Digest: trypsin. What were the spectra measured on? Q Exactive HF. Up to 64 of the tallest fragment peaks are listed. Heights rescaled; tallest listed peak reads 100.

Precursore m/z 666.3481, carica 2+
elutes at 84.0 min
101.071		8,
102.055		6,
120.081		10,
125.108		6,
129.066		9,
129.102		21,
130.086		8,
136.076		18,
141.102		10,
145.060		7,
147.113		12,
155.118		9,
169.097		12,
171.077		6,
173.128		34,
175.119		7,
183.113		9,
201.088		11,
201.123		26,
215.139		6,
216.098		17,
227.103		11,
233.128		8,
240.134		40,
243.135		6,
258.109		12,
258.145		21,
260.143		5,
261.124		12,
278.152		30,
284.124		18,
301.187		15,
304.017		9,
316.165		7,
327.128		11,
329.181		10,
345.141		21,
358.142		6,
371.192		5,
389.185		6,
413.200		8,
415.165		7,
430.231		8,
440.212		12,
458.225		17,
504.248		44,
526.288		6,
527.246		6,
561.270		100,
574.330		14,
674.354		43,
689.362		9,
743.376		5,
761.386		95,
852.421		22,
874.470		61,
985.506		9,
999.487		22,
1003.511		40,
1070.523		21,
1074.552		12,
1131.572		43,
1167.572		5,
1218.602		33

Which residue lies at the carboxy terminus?
Lysine, written K.

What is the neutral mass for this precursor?
(m/z − 1.00728) × 2 = 1330.682 Da.

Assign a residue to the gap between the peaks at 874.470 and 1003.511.
Gap 129.041: glutamate (E), residue mass 129.043.

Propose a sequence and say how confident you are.
LSGAELSLGPEMK (near certain)

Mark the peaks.
y1 147.11, y2 278.15, y4 504.25, y5 561.27, y6 674.35, y7 761.39, y8 874.47, y9 1003.51, y10 1074.55, y11 1131.57, y12 1218.60, b2 201.12, b3 258.15, b4 329.18, b5 458.23, y1-H2O 129.10, y1-NH3 130.09, y2-H2O 260.14, y2-NH3 261.12, y3-H2O 389.19, y7-H2O 743.38, y9-H2O 985.51, b2-H2O 183.11, b3-H2O 240.13, b5-H2O 440.21, b12-H2O 1167.57, a2 173.13, a4 301.19, a5 430.23, internal GA-CO 101.07, internal GA 129.07, internal SG 145.06, internal AE 201.09, internal EL-CO 215.14, internal SGA 216.10, internal PE 227.10, internal EL 243.14, internal GAE 258.11, internal GPE 284.12, internal SGAE 345.14, internal PEM 358.14, internal GAEL 371.19, internal GPEM 415.17, immonium E 102.06
Probable second peptide in the scan: YPAFYDNAITR, 2+, precursor 665.83. Ions: y1 175.12, y5 574.33, y6 689.36, y7 852.42, y8 999.49, y9 1070.52